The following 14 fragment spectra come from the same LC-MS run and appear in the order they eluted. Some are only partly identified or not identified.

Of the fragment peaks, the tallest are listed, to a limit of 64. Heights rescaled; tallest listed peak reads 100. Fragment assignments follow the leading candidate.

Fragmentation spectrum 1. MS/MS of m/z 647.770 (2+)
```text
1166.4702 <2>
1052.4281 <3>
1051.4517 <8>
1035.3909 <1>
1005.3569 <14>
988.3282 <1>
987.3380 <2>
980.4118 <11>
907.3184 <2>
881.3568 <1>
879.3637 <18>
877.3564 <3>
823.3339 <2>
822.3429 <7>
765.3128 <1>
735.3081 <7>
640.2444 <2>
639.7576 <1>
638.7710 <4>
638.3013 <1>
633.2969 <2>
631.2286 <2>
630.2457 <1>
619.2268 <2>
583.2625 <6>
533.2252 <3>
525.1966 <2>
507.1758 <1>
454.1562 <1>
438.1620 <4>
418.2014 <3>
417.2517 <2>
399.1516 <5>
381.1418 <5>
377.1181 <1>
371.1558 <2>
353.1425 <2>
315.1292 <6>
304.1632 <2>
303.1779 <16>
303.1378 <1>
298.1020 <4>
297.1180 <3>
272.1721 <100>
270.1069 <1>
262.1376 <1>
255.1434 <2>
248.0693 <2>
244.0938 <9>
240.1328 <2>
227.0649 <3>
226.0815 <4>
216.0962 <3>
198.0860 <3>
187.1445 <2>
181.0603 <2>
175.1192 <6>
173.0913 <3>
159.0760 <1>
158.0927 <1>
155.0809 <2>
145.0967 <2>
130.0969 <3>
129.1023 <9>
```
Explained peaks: 145.0967 is AT-CO internal, 155.0809 is AT-H2O internal, 158.0927 is y1-NH3, 159.0760 is TG internal, 173.0913 is AT internal, 175.1192 is y1, 216.0962 is a2, 226.0815 is b2-H2O, 227.0649 is b2-NH3, 244.0938 is b2, 248.0693 is SC(+57.02) internal, 255.1434 is y2-NH3, 272.1721 is y2, 297.1180 is b3-H2O, 298.1020 is b3-NH3, 315.1292 is b3, 399.1516 is b4-NH3, 638.7710 is parent-H2O 2+, 735.3081 is y6, 822.3429 is y7, 879.3637 is y8, 980.4118 is y9, 1005.3569 is b10-H2O, 1051.4517 is y10, 1166.4702 is y11
ID: QDATGSSC(+57.02)TDPR, probability 99%
PTMs: carbamidomethylation on C8 | Matched intensity: 69% | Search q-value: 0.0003

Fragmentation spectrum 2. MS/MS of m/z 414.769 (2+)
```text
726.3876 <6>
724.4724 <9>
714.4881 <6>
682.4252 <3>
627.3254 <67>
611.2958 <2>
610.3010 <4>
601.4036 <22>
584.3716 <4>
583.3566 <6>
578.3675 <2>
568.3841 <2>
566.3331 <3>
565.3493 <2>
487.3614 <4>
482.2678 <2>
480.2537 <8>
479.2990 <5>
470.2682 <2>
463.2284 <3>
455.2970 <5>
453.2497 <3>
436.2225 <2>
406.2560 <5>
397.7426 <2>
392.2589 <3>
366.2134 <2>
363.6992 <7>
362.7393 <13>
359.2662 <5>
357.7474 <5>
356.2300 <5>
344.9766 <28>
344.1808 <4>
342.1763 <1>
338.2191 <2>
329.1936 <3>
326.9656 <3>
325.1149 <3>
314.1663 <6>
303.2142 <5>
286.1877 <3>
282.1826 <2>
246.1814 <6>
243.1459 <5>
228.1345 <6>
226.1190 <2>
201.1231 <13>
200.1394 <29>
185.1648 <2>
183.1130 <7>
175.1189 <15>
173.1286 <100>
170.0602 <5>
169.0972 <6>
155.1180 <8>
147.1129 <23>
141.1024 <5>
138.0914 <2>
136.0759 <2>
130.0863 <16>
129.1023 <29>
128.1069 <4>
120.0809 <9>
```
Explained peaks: 129.1023 is y1-H2O, 130.0863 is y1-NH3, 147.1129 is y1, 200.1394 is a2, 228.1345 is b2, 246.1814 is y2, 342.1763 is b3, 356.2300 is LNK internal, 357.7474 is y6 2+, 359.2662 is y3, 406.2560 is parent-NH3 2+, 453.2497 is b4-NH3, 455.2970 is NKLV internal, 470.2682 is b4, 487.3614 is y4, 565.3493 is b5-H2O, 566.3331 is b5-NH3, 583.3566 is b5, 584.3716 is y5-NH3, 601.4036 is y5, 682.4252 is b6, 714.4881 is y6
ID: NLNKLVK, probability 99%
PTMs: none | Matched intensity: 34% | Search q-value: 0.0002

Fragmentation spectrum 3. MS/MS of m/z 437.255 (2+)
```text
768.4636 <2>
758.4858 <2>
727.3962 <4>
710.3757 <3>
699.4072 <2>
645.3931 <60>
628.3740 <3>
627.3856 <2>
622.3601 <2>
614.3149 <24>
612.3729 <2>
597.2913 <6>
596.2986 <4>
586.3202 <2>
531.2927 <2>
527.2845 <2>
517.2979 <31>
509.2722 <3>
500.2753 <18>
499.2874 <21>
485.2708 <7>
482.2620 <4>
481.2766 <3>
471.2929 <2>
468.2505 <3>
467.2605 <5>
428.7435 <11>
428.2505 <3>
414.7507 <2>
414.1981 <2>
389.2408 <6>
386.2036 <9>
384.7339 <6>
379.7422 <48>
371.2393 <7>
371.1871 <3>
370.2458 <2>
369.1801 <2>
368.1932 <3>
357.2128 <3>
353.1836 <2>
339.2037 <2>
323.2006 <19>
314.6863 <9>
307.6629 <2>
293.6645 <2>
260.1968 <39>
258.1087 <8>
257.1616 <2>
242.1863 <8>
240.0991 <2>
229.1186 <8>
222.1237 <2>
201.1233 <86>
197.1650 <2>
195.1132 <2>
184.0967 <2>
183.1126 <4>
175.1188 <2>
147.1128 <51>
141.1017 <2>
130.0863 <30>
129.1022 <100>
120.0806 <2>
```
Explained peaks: 129.1022 is y1-H2O, 130.0863 is y1-NH3, 147.1128 is y1, 201.1233 is a2, 229.1186 is b2, 240.0991 is QE-H2O internal, 242.1863 is y2-H2O, 257.1616 is KQ internal, 258.1087 is QE internal, 260.1968 is y2, 307.6629 is b5 2+, 314.6863 is y5-NH3 2+, 323.2006 is y5 2+, 339.2037 is b3-H2O, 357.2128 is b3, 368.1932 is KQE-H2O internal, 370.2458 is LKQ internal, 379.7422 is y6 2+, 386.2036 is KQE internal, 389.2408 is y3, 428.2505 is parent-H2O 2+, 428.7435 is parent-NH3 2+, 467.2605 is b4-H2O, 468.2505 is b4-NH3, 485.2708 is b4, 499.2874 is y4-H2O, 500.2753 is y4-NH3, 517.2979 is y4, 586.3202 is a5, 596.2986 is b5-H2O, 597.2913 is b5-NH3, 614.3149 is b5, 627.3856 is y5-H2O, 645.3931 is y5, 699.4072 is a6, 710.3757 is b6-NH3, 727.3962 is b6
ID: DLKQEIK, probability 99%
PTMs: none | Matched intensity: 90% | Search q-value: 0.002

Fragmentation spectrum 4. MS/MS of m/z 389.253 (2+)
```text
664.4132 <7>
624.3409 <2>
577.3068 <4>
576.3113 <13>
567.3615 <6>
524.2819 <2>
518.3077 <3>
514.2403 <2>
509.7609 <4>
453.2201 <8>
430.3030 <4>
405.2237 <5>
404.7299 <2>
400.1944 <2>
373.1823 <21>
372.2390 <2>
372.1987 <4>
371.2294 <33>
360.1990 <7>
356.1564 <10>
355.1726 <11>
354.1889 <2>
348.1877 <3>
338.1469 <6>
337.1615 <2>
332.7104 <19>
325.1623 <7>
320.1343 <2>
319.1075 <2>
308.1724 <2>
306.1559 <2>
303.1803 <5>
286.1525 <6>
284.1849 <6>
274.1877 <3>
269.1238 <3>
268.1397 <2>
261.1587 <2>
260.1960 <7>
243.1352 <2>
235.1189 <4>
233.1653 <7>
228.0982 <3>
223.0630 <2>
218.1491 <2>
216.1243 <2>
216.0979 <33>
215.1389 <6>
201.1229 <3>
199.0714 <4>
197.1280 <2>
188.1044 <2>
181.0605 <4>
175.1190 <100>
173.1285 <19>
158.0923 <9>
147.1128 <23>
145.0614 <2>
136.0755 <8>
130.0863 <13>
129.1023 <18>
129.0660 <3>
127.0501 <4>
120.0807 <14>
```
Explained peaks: 129.1023 is y1-H2O, 130.0863 is y1-NH3, 147.1128 is y1, 260.1960 is y2, 284.1849 is y5 2+, 332.7104 is y6 2+, 430.3030 is y4, 518.3077 is b5, 567.3615 is y5, 664.4132 is y6
ID: IPHAVIK, probability 95%
PTMs: none | Matched intensity: 21% | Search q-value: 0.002

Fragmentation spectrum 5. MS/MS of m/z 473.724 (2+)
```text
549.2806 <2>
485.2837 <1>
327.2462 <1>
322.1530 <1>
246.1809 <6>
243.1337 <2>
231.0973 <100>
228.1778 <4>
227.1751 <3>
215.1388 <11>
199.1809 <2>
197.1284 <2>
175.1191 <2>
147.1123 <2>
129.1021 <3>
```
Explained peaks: 175.1191 is y1, 322.1530 is y2, 485.2837 is y4-CH4SO, 549.2806 is y4
ID: (-17.03)-QASQNLM(+15.99)R, probability 90%
PTMs: cyclisation to pyroglutamate on the N-terminus and oxidation on M7 | Matched intensity: 4% | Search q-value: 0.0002

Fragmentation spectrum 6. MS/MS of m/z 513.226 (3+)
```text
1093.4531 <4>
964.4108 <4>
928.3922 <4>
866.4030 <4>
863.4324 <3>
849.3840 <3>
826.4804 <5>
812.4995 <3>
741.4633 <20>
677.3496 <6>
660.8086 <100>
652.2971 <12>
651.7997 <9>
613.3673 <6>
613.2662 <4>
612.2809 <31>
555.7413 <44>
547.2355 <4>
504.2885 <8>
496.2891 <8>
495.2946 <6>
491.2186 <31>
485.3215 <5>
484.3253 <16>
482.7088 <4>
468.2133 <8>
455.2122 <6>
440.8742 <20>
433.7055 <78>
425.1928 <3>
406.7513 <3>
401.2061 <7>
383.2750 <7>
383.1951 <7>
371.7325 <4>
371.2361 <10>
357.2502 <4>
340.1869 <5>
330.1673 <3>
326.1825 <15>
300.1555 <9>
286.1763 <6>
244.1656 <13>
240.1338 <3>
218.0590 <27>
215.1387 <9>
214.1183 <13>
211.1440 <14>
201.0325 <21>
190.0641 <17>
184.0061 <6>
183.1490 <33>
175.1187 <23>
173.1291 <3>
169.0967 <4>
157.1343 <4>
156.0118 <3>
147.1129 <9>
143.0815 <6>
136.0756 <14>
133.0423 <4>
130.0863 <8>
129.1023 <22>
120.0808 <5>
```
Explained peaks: 120.0808 is F immonium, 133.0423 is C(cam) immonium, 175.1187 is y1, 183.1490 is PL-CO internal, 190.0641 is a2, 211.1440 is PL internal, 218.0590 is b2, 340.1869 is PLE internal, 425.1928 is y7-NH3 2+, 433.7055 is y7 2+, 440.8742 is y11 3+, 455.2122 is PLED internal, 482.7088 is y8-NH3 2+, 491.2186 is y8 2+, 555.7413 is y9 2+, 612.2809 is y10 2+, 651.7997 is y11-H2O 2+, 652.2971 is y11-NH3 2+, 660.8086 is y11 2+, 849.3840 is y7-NH3, 866.4030 is y7, 964.4108 is y8-NH3, 1093.4531 is y9-NH3
ID: GC(+57.02)PLEDGC(+57.02)GNRFR, probability 99%
PTMs: carbamidomethylation on C2 and carbamidomethylation on C8 | Matched intensity: 60% | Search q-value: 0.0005

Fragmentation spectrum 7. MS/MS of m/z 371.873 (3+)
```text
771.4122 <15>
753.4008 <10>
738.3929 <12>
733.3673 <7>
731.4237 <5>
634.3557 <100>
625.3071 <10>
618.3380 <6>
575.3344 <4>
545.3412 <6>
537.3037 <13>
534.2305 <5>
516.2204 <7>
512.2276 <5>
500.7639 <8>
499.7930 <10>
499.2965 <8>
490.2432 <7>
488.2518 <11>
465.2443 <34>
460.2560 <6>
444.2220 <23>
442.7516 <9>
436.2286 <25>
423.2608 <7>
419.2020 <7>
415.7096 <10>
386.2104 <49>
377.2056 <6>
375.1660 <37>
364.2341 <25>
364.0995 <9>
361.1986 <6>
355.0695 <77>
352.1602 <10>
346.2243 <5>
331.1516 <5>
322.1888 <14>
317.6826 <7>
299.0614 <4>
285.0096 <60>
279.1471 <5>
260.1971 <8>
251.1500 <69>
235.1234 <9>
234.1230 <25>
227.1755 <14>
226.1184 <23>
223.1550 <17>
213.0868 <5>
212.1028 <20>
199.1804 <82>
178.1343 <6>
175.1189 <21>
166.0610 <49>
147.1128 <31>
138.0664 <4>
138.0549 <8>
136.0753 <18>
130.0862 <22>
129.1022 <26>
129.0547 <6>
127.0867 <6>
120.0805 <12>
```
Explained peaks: 175.1189 is y1, 199.1804 is a2, 227.1755 is b2, 361.1986 is y2, 377.2056 is b7 2+, 415.7096 is y6 2+, 444.2220 is y7 2+, 490.2432 is y3, 500.7639 is y8 2+, 618.3380 is y4, 733.3673 is y5, 753.4008 is b7
ID: LLGPDKEWR, probability 99%
PTMs: none | Matched intensity: 17% | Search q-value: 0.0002
Probable second peptide in the scan: IIIHPNYIK (3+), giving 147.1128 is y1, 260.1971 is y2, 423.2608 is y3, 537.3037 is y4, 634.3557 is y5, 771.4122 is y6

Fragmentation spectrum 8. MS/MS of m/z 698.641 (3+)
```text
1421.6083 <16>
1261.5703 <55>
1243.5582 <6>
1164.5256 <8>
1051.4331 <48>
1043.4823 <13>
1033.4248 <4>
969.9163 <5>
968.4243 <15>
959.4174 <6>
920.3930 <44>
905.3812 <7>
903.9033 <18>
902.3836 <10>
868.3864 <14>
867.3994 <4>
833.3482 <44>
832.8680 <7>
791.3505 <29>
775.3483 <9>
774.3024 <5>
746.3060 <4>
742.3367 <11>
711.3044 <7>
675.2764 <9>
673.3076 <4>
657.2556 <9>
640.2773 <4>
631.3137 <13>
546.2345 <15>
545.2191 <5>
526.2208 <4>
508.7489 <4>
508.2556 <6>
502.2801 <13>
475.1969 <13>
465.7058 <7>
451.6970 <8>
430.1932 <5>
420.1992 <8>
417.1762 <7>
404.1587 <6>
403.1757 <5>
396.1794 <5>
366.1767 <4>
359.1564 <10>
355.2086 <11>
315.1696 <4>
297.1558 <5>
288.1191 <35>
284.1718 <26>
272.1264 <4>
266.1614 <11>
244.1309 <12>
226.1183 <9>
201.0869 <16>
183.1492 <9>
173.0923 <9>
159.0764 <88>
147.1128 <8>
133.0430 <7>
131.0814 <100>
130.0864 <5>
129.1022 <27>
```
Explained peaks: 129.1022 is y1-H2O, 130.0864 is y1-NH3, 131.0814 is a2, 133.0430 is C(cam) immonium, 147.1128 is y1, 159.0764 is b2, 173.0923 is AE-CO internal, 201.0869 is AE internal, 244.1309 is DK internal, 266.1614 is y2-H2O, 272.1264 is AEA internal, 284.1718 is y2, 288.1191 is b3, 355.2086 is y3, 359.1564 is b4, 396.1794 is y6 2+, 404.1587 is DKC(+57.02) internal, 417.1762 is b8 2+, 430.1932 is b5, 451.6970 is y7-H2O 2+, 465.7058 is b9 2+, 475.1969 is ADKC(+57.02) internal, 502.2801 is y4, 526.2208 is y8 2+, 545.2191 is b6, 631.3137 is y5, 711.3044 is y11 2+, 775.3483 is y12 2+, 791.3505 is y6, 832.8680 is y13 2+, 833.3482 is b8, 868.3864 is y14 2+, 902.3836 is y7-H2O, 903.9033 is y15 2+, 920.3930 is y7, 959.4174 is y16-H2O 2+, 968.4243 is y16 2+, 1033.4248 is y8-H2O, 1043.4823 is b10, 1051.4331 is y8, 1164.5256 is y9, 1243.5582 is y10-H2O, 1261.5703 is y10, 1421.6083 is y11
ID: SAEAADKC(+57.02)PLMEC(+57.02)EFAHK, probability 99%
PTMs: carbamidomethylation on C8 and carbamidomethylation on C13 | Matched intensity: 86% | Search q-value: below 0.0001

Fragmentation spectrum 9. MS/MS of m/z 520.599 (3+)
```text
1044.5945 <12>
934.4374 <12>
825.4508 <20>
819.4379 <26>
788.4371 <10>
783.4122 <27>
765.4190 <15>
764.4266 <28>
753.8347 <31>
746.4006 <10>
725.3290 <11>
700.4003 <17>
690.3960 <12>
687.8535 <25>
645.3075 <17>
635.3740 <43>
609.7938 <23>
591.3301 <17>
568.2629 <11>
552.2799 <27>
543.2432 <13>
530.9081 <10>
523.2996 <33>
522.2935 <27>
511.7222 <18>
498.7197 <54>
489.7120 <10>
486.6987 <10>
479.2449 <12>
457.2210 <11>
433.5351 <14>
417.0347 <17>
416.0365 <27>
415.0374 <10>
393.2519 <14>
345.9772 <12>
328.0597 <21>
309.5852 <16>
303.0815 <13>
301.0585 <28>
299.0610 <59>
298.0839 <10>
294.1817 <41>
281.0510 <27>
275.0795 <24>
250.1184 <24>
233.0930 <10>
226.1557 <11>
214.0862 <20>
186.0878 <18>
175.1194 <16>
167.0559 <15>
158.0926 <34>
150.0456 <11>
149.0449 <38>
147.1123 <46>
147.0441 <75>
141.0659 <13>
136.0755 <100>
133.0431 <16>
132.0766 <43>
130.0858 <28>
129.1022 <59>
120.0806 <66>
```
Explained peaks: 158.0926 is a2, 175.1194 is y1, 186.0878 is b2, 591.3301 is y5, 687.8535 is y13 2+, 690.3960 is y6, 819.4379 is y7, 1044.5945 is y9
ID: NAGGTDPKEVLTAMR, probability 90%
PTMs: none | Matched intensity: 10% | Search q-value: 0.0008

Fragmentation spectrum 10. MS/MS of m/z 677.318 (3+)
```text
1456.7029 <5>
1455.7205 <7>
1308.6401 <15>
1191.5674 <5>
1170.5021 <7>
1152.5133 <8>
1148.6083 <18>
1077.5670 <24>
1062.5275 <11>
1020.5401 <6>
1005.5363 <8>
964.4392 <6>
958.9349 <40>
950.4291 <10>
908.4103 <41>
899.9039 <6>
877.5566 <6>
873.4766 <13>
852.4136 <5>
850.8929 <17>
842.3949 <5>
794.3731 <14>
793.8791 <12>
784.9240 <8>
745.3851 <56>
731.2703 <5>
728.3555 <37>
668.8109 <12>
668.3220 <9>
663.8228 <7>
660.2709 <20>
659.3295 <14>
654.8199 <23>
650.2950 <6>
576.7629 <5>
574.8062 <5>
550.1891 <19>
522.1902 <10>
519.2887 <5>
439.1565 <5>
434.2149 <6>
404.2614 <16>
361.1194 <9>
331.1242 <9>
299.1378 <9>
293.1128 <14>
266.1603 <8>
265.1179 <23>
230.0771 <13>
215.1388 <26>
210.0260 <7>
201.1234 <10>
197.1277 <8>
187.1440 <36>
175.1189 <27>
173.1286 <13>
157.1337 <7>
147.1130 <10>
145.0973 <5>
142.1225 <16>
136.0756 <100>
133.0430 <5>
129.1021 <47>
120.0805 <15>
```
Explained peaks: 120.0805 is F immonium, 133.0430 is C(cam) immonium, 175.1189 is y1, 187.1440 is a2, 197.1277 is b2-H2O, 215.1388 is b2, 230.0771 is DN internal, 331.1242 is TDN internal, 361.1194 is DNM internal, 404.2614 is y3, 519.2887 is y4, 574.8062 is y10 2+, 654.8199 is y11 2+, 728.3555 is y12 2+, 745.3851 is y6, 793.8791 is y13 2+, 850.8929 is y14 2+, 873.4766 is y7, 899.9039 is y15-NH3 2+, 908.4103 is y15 2+, 950.4291 is y16-NH3 2+, 958.9349 is y16 2+, 1020.5401 is y8, 1077.5670 is y9, 1148.6083 is y10, 1308.6401 is y11
ID: ITDNMFC(+57.02)AGFKPEDTKR, probability 99%
PTMs: carbamidomethylation on C7 | Matched intensity: 51% | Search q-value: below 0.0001

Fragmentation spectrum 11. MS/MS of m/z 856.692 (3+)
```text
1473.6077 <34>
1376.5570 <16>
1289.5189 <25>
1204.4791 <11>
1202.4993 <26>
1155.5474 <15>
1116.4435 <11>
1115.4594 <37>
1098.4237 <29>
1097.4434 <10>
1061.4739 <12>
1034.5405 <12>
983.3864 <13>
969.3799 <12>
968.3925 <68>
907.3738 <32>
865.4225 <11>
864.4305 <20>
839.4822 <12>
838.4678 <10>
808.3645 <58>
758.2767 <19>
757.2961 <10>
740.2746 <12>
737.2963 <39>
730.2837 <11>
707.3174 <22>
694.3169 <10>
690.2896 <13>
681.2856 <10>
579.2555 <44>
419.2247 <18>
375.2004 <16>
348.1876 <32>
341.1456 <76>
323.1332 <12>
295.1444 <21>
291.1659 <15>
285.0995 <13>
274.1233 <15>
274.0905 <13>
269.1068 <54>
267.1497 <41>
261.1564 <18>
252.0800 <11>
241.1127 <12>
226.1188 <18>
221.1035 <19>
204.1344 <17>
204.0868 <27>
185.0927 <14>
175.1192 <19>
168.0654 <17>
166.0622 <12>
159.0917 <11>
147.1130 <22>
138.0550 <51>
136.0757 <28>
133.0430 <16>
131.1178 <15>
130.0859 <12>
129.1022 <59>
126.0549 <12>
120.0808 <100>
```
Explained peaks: 120.0808 is F immonium, 129.1022 is y1-H2O, 130.0859 is y1-NH3, 136.0757 is Y immonium, 147.1130 is y1, 241.1127 is a2, 261.1564 is y2, 269.1068 is b2, 375.2004 is y3, 1097.4434 is b17 2+
ID: MHYEDNPTDHDHM(+15.99)FFFLNNK, probability 60% / something else, probability 40%
Probable second peptide in the scan: FFSSGC(+57.02)APGADPSSSFC(+57.02)TQC(+57.02)AGSGK (3+), giving 204.1344 is y2, 291.1659 is y3, 295.1444 is b2, 348.1876 is y4, 419.2247 is y5, 579.2555 is y6, 707.3174 is y7, 757.2961 is b7, 808.3645 is y8, 968.3925 is y9, 1115.4594 is y10, 1202.4993 is y11, 1289.5189 is y12, 1376.5570 is y13, 1473.6077 is y14

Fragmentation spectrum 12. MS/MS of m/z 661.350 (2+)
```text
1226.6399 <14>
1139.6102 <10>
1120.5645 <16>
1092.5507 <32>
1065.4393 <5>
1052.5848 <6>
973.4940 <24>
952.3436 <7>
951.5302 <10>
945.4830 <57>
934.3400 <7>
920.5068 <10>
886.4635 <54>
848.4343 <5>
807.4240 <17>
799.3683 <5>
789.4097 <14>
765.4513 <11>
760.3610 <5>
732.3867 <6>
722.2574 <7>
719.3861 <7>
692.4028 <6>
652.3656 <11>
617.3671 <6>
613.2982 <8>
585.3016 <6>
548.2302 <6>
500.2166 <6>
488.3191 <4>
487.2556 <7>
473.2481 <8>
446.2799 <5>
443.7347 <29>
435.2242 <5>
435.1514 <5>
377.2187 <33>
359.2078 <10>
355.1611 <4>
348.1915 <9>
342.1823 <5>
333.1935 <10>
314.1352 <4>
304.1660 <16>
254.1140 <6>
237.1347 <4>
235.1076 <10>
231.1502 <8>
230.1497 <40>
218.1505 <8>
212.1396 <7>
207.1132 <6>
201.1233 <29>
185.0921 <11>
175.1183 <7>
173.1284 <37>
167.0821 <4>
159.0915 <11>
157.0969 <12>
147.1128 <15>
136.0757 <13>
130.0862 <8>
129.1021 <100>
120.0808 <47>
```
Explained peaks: 120.0808 is F immonium, 129.1021 is y1-H2O, 130.0862 is y1-NH3, 147.1128 is y1, 159.0915 is W immonium, 212.1396 is b2-H2O, 230.1497 is b2, 314.1352 is PES internal, 333.1935 is y2, 359.2078 is b3-H2O, 377.2187 is b3, 446.2799 is y3, 473.2481 is y7 2+, 500.2166 is PESW internal, 585.3016 is b5-H2O, 613.2982 is PESWL internal, 719.3861 is y5, 848.4343 is y6, 945.4830 is y7, 1092.5507 is y8
ID: TKFPESWLWK, probability 99%
PTMs: none | Matched intensity: 46% | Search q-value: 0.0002
Probable second peptide in the scan: SLFSPGDEITVR (2+), giving 175.1183 is y1, 201.1233 is b2, 348.1915 is b3, 435.2242 is b4, 488.3191 is y4, 732.3867 is y6, 789.4097 is y7, 886.4635 is y8, 973.4940 is y9, 1120.5645 is y10

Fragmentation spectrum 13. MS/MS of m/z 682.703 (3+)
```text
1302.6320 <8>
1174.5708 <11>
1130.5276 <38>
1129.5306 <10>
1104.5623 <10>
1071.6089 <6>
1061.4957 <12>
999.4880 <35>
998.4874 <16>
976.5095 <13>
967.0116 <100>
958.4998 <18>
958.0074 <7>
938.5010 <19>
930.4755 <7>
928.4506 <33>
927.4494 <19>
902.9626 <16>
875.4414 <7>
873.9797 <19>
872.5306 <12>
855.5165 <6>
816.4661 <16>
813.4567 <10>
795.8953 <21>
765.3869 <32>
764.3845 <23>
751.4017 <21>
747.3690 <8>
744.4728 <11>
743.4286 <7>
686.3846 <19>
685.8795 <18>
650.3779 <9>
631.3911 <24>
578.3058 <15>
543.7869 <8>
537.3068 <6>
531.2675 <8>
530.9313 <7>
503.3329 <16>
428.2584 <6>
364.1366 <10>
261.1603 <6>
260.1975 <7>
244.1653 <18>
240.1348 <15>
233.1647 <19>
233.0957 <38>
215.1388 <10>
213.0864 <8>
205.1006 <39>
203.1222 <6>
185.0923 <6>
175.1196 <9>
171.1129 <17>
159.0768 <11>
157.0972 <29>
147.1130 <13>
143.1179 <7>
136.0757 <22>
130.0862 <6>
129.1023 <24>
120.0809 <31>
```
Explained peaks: 120.0809 is F immonium, 129.1023 is y1-H2O, 130.0862 is y1-NH3, 143.1179 is a2, 147.1130 is y1, 171.1129 is b2, 428.2584 is y7-NH3 2+, 503.3329 is y4, 631.3911 is y5, 686.3846 is y11 2+, 744.4728 is y6, 816.4661 is y13 2+, 872.5306 is y7, 873.9797 is y14 2+, 928.4506 is b8-H2O, 938.5010 is y15 2+, 958.0074 is y16-H2O 2+, 958.4998 is y16-NH3 2+, 967.0116 is y16 2+, 1174.5708 is b10, 1302.6320 is b11
ID: IGEDFIRDLDQLQSLRK, probability 99%
PTMs: none | Matched intensity: 39% | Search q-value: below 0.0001
Probable second peptide in the scan: TMMAYWANFAR (2+), giving 175.1196 is y1, 233.0957 is b2, 364.1366 is b3, 578.3058 is y5, 764.3845 is y6, 927.4494 is y7, 998.4874 is y8, 1129.5306 is y9

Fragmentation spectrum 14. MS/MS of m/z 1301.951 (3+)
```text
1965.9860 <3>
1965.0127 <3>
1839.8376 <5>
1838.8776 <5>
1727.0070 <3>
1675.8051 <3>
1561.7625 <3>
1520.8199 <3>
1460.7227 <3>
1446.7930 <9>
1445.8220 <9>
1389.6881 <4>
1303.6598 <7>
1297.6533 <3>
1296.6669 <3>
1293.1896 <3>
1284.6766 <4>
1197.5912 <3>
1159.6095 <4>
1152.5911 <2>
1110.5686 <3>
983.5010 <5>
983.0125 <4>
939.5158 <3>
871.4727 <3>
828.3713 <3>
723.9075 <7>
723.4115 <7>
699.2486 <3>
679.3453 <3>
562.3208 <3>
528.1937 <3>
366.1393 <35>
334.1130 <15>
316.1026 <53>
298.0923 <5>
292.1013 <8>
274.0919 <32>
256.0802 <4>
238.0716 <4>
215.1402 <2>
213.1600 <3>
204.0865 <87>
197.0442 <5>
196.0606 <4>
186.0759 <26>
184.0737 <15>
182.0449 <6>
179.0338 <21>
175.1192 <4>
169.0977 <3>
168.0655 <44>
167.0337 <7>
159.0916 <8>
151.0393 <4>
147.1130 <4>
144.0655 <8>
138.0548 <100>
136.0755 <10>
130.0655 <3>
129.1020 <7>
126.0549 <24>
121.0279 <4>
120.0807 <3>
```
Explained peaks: 129.1020 is y1-H2O, 136.0755 is Y immonium, 147.1130 is y1, 159.0916 is W immonium, 562.3208 is y5, 828.3713 is b12 2+, 939.5158 is y8, 1159.6095 is y10, 1389.6881 is y12, 1460.7227 is y13, 1561.7625 is y14, 1675.8051 is y15, 1838.8776 is y16
ID: QELDNKYDWYNWVVLVYNTADDGYYTLNSLTK, probability 90%
PTMs: none | Matched intensity: 8% | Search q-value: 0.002

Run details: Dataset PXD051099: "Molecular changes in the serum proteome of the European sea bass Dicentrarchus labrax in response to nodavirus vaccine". The sample under study is from Dicentrarchus labrax. The sample: material: blood serum. Proteins were proteolysed with trypsin. MS/MS acquired on Orbitrap Exploris 480.